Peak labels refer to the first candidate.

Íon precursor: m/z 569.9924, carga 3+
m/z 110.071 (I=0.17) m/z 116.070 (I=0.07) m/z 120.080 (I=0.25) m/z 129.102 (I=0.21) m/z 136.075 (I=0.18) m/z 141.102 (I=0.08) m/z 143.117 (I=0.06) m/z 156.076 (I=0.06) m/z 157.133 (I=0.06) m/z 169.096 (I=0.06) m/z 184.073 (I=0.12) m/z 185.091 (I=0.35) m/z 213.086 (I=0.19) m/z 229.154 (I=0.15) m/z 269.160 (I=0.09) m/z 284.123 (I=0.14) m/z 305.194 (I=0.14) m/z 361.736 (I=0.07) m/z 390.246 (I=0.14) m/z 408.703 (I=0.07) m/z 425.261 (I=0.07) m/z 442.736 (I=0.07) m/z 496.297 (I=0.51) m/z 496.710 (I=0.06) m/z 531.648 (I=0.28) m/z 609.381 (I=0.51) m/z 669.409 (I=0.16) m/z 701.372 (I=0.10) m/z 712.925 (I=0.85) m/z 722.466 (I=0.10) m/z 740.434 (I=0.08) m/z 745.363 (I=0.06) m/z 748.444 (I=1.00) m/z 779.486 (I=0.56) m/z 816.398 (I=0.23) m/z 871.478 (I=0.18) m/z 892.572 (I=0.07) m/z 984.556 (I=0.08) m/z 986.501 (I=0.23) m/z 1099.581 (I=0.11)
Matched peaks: 269.160 = y2; 425.261 = y3; 496.297 = y4; 609.381 = y5; 305.194 = y5 2+; 722.466 = y6; 361.736 = y6 2+; 779.486 = y7; 390.246 = y7 2+; 892.572 = y8; 669.409 = y12 2+; 712.925 = y13 2+; 748.444 = y14 2+; 531.648 = y15 3+; 213.086 = b2; 284.123 = b3; 745.363 = b7; 816.398 = b8; 408.703 = b8 2+; 986.501 = b10; 1099.581 = b11; 185.091 = a2; 141.102 = internal-PA-CO; 169.096 = internal-PA; 110.071 = immonium H; 120.080 = immonium F
Proposed peptide: DPASFRAAIGLLARHL
Match confidence: confident, 99%
Modified residues: none; Monoisotopic mass: 1706.9580 Da; Precursor mass error: -1.6 ppm; Bond coverage: 12 of 15; Neutral mass: 1706.955 Da; Stretches of unproven order: F5-A7, H15-L16

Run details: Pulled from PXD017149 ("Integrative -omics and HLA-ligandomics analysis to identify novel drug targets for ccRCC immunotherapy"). Species sampled: Homo sapiens. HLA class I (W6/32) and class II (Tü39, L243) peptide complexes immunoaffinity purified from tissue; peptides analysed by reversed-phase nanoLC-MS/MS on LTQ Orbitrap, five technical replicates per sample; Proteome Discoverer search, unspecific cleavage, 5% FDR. The samples were not digested with a protease. MS2 spectra: HCD, acquired on LTQ Orbitrap.